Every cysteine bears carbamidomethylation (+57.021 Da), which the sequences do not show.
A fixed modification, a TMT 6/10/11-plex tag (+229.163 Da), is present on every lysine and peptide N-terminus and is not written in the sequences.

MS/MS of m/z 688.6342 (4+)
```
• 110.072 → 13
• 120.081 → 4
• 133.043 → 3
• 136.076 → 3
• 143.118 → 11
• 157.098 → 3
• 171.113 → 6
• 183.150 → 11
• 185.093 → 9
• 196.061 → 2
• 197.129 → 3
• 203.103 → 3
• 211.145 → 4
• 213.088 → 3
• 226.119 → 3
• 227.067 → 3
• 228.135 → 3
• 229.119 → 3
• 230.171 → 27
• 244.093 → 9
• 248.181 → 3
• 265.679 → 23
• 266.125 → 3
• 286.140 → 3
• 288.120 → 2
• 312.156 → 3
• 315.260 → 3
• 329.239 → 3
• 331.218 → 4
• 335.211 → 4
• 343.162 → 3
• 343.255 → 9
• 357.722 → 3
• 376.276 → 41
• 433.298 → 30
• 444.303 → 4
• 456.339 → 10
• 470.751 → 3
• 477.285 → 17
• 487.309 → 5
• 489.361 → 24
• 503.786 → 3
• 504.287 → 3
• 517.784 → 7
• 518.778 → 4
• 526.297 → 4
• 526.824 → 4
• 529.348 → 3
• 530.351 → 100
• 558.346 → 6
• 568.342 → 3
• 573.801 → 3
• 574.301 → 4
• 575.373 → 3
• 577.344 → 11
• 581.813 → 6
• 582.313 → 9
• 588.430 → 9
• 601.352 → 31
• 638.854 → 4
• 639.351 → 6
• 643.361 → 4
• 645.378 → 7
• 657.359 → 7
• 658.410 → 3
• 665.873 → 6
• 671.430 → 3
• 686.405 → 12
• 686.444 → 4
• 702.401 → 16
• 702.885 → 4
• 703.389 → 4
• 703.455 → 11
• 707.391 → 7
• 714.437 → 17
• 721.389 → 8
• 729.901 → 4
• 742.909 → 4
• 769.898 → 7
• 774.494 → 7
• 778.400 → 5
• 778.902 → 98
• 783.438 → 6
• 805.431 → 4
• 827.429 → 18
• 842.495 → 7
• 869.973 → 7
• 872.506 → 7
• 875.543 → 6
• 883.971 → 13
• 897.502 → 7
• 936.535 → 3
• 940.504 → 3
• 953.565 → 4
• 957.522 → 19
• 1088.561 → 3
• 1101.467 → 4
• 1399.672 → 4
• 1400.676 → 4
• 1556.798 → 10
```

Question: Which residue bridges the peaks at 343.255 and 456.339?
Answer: A residue mass of 113.084, that of leucine or isoleucine (L/I), matches the observed gap of 113.084.

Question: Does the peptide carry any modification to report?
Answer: Yes. Mods: deamidation on N6.

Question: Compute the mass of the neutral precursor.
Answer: A neutral mass of 2750.508 Da follows from (m/z − 1.00728) × 4.

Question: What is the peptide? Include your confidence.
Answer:
1. LIPREN[Deamidated]VTCQDPIIGIGDPGK (prob. 0.99)

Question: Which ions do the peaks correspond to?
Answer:
- 133.043: C(cam) immonium
- 143.118: internal IG-CO
- 171.113: internal IG
- 183.150: internal IP-CO
- 185.093: internal DP-CO
- 211.145: internal IP
- 213.088: internal DP
- 228.135: internal GIG
- 230.171: whole tag
- 244.093: internal QD
- 265.679: y3²⁺
- 286.140: internal IGD
- 315.260: a1
- 343.162: internal GIGD
- 343.255: b1
- 376.276: y1
- 433.298: y2
- 456.339: b2
- 477.285: b6²⁺
- 526.824: b7²⁺
- 530.351: y3
- 568.342: b8-H2O²⁺
- 577.344: b8²⁺
- 645.378: y4
- 657.359: b9²⁺
- 702.401: y5
- 721.389: b10²⁺
- 769.898: b11-H2O²⁺
- 778.902: b11²⁺
- 827.429: b12²⁺
- 872.506: y7
- 883.971: b13²⁺
- 936.535: b6-NH3
- 953.565: b6
- 1556.798: b11